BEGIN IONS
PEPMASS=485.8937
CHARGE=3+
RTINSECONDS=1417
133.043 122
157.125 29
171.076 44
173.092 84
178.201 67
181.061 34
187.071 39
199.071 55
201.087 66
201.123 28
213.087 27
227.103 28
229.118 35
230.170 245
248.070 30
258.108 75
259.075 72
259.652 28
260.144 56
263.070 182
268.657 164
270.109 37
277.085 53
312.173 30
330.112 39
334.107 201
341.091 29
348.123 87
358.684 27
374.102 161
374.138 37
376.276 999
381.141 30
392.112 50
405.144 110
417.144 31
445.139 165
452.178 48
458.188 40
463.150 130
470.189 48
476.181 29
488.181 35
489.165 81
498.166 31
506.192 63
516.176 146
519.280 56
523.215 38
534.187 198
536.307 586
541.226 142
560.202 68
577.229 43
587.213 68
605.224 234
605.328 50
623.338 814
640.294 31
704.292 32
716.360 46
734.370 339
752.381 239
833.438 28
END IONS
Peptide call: AEM[Oxidation]DAAVESC[Carbamidomethyl]K[TMT6plex]
Conf.: 99%
Elemental formula: C55[13C]4H99N14[15N]O23S2
Explained intensity: 88%
Backbone bonds with an ion: 9 of 10
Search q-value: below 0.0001
Protein match: Methylmalonate-semialdehyde/malonate-semialdehyde dehydrogenase [acylating], mitochondrial (Aldh6a1, Q9EQ20)
Protein positions: 77-87
Protein's organism: Mus musculus
Neutral mass: 1454.659 Da
Residues the ladder does not order: A1-E2
Fragment annotation:
133.043  Imm-C(cam)
173.092  a2
187.071  internal DA
201.087  b2
201.123  internal VE-CO
229.118  internal VE
230.170  intact tag
248.070  internal SC[Carbamidomethyl]
258.108  internal DAA
259.075  internal EM[Oxidation]-H2O
260.144  y2-NH3 2+
263.070  internal M[Oxidation]D
268.657  y2 2+
277.085  internal EM[Oxidation]
312.173  y3 2+
330.112  b3-H2O
334.107  internal M[Oxidation]DA
348.123  b3
374.102  internal EM[Oxidation]D-H2O
376.276  y1
392.112  internal EM[Oxidation]D
405.144  internal M[Oxidation]DAA
445.139  b4-H2O
463.150  b4
470.189  b5-CH4SO
476.181  internal VESC[Carbamidomethyl]
506.192  a5
516.176  b5-H2O
519.280  y2-NH3
534.187  b5
536.307  y2
541.226  b6-CH4SO
577.229  a6
587.213  b6-H2O
605.224  b6
605.328  y3-H2O
623.338  y3
640.294  b7-CH4SO
704.292  b7
734.370  y4-H2O
752.381  y4
833.438  y5-H2O

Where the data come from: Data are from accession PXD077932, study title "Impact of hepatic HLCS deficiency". Source species: Mus musculus. Sample conditions: run type: fraction series; material: liver; genotype: Hlcs floxed; time: 24 h fasted; tmt mix: eGFP-injected control and iCre-injected Hlcs liver knockout; fraction: 24. Protein digestion was performed with trypsin. The instrument in this experiment was Orbitrap Fusion Lumos; ions were fragmented by HCD.